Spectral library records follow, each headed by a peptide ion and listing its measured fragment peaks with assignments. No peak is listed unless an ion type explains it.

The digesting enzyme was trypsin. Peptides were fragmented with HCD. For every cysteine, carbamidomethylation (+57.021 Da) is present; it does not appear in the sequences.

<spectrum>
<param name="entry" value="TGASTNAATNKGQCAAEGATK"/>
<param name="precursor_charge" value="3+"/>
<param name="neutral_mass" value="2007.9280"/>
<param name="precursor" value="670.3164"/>
<mzs>159.077 186.088 186.122 216.098 230.114 243.145 248.162 299.135 317.149 376.219 668.316 695.331 703.840 704.335 739.356 796.378 807.369 992.454 1120.525 1335.638</mzs>
<intensities>100.0 13.7 14.3 16.1 21.0 12.0 19.8 13.4 13.1 27.9 17.5 15.7 33.8 34.3 33.9 34.6 19.4 49.3 14.5 15.1</intensities>
<assignment>"b2" "NA internal" "KG internal" "TN internal" "b3" "NK internal" "y2" "b4-H2O" "b4" "y4" "y13++" "y14-NH3++" "y14++" "y14++ iso1" "y15++" "y16++" "y8" "y10" "y11" "y13"</assignment>
</spectrum>
How sure: confident, 99%

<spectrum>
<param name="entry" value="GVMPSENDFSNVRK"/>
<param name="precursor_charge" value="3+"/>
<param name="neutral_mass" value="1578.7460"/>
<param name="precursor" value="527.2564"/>
<mzs>157.097 185.092 217.082 296.124 314.133 516.321 598.286 603.356 646.813 750.428 865.448 979.492 1108.531 1195.571</mzs>
<intensities>91.6 34.3 28.5 29.3 21.9 19.9 23.2 42.6 100.0 46.0 43.3 58.7 28.0 59.9</intensities>
<assignment>"b2" "PS internal" "SE internal" "PSE-H2O internal" "PSE internal" "y4" "y10++" "y5" "y11++" "y6" "y7" "y8" "y9" "y10"</assignment>
</spectrum>
How sure: confident, 99%

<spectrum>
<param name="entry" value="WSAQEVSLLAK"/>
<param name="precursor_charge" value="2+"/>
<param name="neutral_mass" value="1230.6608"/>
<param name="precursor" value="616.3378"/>
<mzs>129.102 130.086 147.113 159.091 200.102 201.123 218.150 246.122 256.107 258.110 274.118 327.145 329.146 331.233 531.349 630.419 759.460 887.514 958.562 1045.578</mzs>
<intensities>14.9 5.8 16.7 100.0 5.2 6.9 19.7 8.9 9.1 6.3 12.7 9.7 8.6 17.2 21.1 18.0 18.5 10.5 21.0 31.2</intensities>
<assignment>"y1-H2O" "y1-NH3" "y1" "imm(W)" "AQ internal" "y2-NH3" "y2" "a2" "b2-H2O" "QE internal" "b2" "b3-H2O" "AQE internal" "y3" "y5" "y6" "y7" "y8" "y9" "y10"</assignment>
</spectrum>
How sure: confident, 99%